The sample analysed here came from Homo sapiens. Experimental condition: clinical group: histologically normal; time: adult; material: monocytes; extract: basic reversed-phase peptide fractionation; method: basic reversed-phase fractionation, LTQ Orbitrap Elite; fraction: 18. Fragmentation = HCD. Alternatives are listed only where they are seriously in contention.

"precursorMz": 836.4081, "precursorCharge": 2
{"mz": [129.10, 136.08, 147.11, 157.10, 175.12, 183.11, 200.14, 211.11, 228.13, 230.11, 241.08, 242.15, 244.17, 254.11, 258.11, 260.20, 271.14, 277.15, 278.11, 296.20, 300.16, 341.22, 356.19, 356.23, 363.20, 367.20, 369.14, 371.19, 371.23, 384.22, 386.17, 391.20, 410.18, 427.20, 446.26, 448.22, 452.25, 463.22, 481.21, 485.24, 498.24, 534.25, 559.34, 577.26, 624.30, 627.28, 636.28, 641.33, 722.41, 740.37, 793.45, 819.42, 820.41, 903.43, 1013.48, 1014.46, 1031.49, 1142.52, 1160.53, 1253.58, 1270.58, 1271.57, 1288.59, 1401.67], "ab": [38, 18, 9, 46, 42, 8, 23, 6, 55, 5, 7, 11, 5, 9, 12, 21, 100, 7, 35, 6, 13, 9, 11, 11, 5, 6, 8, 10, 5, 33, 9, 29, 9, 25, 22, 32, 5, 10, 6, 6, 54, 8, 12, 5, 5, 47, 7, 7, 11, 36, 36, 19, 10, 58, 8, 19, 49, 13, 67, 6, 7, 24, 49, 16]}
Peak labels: 175.12 = y1, 427.20 = y3, 498.24 = y4, 627.28 = y5, 740.37 = y6, 903.43 = y7, 1031.49 = y8, 1160.53 = y9, 1288.59 = y10, 1401.67 = y11, 157.10 = b1, 271.14 = b2, 384.22 = b3, 641.33 = b5, 410.18 = y3-NH3, 481.21 = y4-NH3, 1013.48 = y8-H2O, 1014.46 = y8-NH3, 1142.52 = y9-H2O, 1270.58 = y10-H2O, 1271.57 = y10-NH3, 636.28 = y10-NH3++, 254.11 = b2-NH3, 367.20 = b3-NH3, 624.30 = b5-NH3, 129.10 = a1, 356.23 = a3, 200.14 = int. NL-CO, 228.13 = int. NL, 230.11 = int. QE-CO, 242.15 = int. LQ, 258.11 = int. QE, 277.15 = int. YL, 356.19 = int. NLQ, 371.19 = int. LQE, 386.17 = int. QEQ, 485.24 = int. NLQE, 534.25 = int. EQYL, 136.08 = immonium Y
Putative peptide: (carb)-LNLQEQYLEAHDR
Conf.: high
Mods: carbamylation on the N-terminus
Monoisotopic mass: 1670.8012 Da
Precursor mass error: +0.2 ppm
Explained intensity: 74%
Backbone bonds with an ion: 11 of 12
From protein: Nuclear autoantigenic sperm protein (NASP, P49321)
Species: Homo sapiens
Order not fixed by the main ion series: H11-D12